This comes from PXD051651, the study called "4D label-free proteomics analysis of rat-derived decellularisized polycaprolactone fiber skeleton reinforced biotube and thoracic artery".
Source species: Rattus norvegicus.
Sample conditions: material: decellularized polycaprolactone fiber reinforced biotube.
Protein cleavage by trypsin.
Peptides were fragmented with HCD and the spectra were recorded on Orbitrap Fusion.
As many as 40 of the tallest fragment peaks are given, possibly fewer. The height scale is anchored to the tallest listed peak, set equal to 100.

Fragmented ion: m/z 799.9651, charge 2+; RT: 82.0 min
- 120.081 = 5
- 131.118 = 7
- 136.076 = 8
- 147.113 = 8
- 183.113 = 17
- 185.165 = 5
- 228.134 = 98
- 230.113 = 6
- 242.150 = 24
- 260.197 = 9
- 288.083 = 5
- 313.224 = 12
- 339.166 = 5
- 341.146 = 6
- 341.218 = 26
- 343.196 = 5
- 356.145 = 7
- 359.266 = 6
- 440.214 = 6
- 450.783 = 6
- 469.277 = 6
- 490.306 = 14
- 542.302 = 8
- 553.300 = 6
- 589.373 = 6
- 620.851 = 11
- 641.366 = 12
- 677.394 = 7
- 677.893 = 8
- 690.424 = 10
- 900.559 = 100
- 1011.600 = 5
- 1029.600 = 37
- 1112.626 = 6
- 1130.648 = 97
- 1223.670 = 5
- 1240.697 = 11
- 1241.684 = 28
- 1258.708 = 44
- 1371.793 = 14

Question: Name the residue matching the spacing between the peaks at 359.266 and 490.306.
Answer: A difference of 131.040 is observed; it matches methionine (M), residue mass 131.040.

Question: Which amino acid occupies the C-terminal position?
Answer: Residue: lysine (K).

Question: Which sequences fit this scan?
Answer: GAVLQTEPLTVMVLK - firm

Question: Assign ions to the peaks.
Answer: y8 at 900.559 | b3 at 228.134 | y10 at 1130.648 | y11 at 1258.708 | y9 at 1029.600 | y11-NH3 at 1241.684 | b4 at 341.218 | int LQ at 242.150 | y4 at 490.306 | y12 at 1371.793 | a4 at 313.224 | int PLTVMV at 641.366 | y11-H2O^2+ at 620.851 | y11-H2O at 1240.697 | y6 at 690.424 | y2 at 260.197 | int PLTVM at 542.302 | y12-H2O^2+ iso1 at 677.893 | y1 at 147.113 | y12-H2O^2+ at 677.394 | y8^2+ at 450.783 | b5 at 469.277 | y5 at 589.373 | b6-NH3 at 553.300 | y3 at 359.266 | int QT at 230.113 | int LQT at 343.196